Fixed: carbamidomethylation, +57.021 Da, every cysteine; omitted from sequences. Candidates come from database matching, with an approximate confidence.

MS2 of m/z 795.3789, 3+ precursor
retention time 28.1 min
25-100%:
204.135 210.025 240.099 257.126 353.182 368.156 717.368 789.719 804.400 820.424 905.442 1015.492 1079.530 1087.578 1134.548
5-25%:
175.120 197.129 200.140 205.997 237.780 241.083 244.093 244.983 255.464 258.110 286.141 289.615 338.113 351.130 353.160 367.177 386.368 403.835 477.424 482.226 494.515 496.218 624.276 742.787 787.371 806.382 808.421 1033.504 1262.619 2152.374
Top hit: [-17.0265]-QLQEQQQQQQTQTSGQQQTR (0.90)
Formula: C94H154N34O39; Monoisotopic mass: 2383.1112 Da; Precursor error: +1.5 ppm; Backbone bonds with an ion: 9 of 19; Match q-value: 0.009; Protein: SET domain-containing protein (CHLRE_10g443100v5, A0A2K3DAL9); Protein positions: 104-123; Taxon: Chlamydomonas reinhardtii; Measured neutral mass: 2383.115 Da; Residues the ladder does not order: Q1-Q3, G15-T19
Fragment matches: 175.120 y1+, 197.129 a2+, 353.182 b3+, 482.226 b4+, 717.368 y6+, 787.371 y7-NH3+, 804.400 y7+, 905.442 y8+, 1015.492 y9-H2O+, 1033.504 y9+, 1134.548 y10+, 1262.619 y11+

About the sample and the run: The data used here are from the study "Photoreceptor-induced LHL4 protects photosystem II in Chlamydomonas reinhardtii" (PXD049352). The biological material was derived from Chlamydomonas reinhardtii. The enzyme used for digestion was trypsin. What were the spectra measured on? Orbitrap Exploris 480.